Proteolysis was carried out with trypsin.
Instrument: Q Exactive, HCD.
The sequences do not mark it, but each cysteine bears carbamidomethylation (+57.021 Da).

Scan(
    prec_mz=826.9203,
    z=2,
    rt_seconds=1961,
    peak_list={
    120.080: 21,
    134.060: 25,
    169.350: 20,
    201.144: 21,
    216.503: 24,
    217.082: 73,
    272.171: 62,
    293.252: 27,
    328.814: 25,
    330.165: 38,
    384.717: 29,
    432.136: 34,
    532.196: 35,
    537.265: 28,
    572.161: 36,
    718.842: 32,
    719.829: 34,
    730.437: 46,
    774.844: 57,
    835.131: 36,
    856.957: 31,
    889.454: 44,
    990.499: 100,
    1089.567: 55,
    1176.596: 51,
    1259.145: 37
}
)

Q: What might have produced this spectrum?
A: SELFSVTENFLNPR - confident, 99%

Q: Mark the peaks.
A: 120.080: imm F | 217.082: b2+ | 272.171: y2+ | 330.165: b3+ | 889.454: y7+ | 990.499: y8+ | 1089.567: y9+ | 1176.596: y10+

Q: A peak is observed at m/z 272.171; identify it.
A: m/z 272.171 is identified as y2+, representing the last 2 residues (PR), charge 1+.